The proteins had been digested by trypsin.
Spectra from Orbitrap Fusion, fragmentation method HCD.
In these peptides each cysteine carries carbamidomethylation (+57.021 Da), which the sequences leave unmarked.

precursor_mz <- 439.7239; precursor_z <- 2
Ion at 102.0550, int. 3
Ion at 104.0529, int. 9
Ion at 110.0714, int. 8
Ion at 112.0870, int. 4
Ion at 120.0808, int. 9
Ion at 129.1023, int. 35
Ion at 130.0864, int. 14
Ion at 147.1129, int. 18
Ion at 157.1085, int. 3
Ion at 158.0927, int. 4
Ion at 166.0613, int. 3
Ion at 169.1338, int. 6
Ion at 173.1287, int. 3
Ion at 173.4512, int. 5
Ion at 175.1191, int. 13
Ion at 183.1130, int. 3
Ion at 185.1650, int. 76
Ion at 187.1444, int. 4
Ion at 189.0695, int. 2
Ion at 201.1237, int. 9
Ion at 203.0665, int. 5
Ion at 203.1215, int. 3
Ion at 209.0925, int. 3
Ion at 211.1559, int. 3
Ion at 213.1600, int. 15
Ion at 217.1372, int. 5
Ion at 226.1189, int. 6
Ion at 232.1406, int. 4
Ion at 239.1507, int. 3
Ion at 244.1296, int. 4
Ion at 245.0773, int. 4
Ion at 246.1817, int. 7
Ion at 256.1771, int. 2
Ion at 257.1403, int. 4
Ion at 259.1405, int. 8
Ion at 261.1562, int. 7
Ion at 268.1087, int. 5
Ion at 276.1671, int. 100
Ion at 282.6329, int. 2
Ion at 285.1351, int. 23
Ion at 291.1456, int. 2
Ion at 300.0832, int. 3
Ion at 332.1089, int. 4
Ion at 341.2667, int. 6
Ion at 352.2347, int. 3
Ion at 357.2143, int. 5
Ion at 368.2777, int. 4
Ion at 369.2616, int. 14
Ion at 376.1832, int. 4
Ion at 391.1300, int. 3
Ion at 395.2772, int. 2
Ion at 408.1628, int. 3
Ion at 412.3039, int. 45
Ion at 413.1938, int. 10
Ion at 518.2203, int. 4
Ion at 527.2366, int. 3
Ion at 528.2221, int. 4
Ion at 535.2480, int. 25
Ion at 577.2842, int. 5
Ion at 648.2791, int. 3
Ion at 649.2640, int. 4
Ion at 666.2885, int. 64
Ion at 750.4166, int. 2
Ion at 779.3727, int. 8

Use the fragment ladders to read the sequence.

The precursor sits at m/z 439.7239 with charge 2+, so the neutral mass is 877.433 Da.

y ladder, starting at 19.018 for water plus a proton, read from the C-terminus:
y1 175.1191: +156.1013 = R
y2 276.1671: +101.0480 = T
y ion 535.2480: +259.0809 = a gap (could be C(+57.02) + V, or M + Q, in either order)
y ion 666.2885: +131.0405 = M
y ion 779.3727: +113.0842 = L/I
Delta (MH+ - last y): 99.07 = V

Result: VLM{259.0809}TR, incomplete where a mass is shown. L is written for L/I.

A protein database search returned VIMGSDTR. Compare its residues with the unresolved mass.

The gap of 259.0809 is GSD, calculated 259.080.
The peptide's calculated mass is 877.433 Da.

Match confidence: 99%
Fragment ions:
  104.05 Imm-M
  112.09 Imm-R-NH3
  157.11 y1-H2O
  158.09 y1-NH3
  175.12 y1
  185.17 a2
  189.07 internal-MG
  203.07 internal-SD
  213.16 b2
  259.14 y2-NH3
  276.17 y2
  391.13 internal-MGSD
  518.22 y5-NH3
  535.25 y5
  648.28 y6-H2O
  649.26 y6-NH3
  666.29 y6
  779.37 y7